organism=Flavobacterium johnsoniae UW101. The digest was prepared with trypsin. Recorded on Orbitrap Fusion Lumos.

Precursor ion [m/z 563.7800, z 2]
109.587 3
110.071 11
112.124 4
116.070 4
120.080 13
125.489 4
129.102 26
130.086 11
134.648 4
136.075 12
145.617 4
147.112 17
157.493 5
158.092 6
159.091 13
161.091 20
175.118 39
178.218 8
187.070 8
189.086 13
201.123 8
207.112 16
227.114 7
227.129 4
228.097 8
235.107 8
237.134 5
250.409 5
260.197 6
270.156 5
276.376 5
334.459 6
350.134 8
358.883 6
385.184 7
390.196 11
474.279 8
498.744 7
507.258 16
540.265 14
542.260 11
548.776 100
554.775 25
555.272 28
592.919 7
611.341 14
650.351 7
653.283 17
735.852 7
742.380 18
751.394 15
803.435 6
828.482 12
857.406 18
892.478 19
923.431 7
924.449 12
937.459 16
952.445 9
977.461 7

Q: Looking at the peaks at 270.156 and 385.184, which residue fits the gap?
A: Spacing 115.028 -> aspartate (D), residue mass 115.027.

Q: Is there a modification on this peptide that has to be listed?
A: Affirmative: an acetaldehyde adduct on the N-terminus.

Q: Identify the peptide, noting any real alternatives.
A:
#1 [+26.0157]-SRDMHWLR - good, 85%

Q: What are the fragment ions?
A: imm(H) at 110.071; y1-NH3 at 158.092; imm(W) at 159.091; y1 at 175.118; b2 at 270.156; b3 at 385.184; y3 at 474.279; y7-NH3++ at 498.744; y7++ at 507.258; parent-H2O++ at 554.775; parent-NH3++ at 555.272; y4 at 611.341; b5 at 653.283; y5 at 742.380; y6 at 857.406; a7 at 924.449; b7 at 952.445

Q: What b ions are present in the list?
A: b2, b3, b5 and b7.

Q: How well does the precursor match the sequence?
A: Theoretical m/z = 563.7824, thus error = -4.2 ppm.

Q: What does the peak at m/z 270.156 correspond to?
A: The signal at m/z 270.156 is annotated b2: the first 2 residues (SR), charge 1+.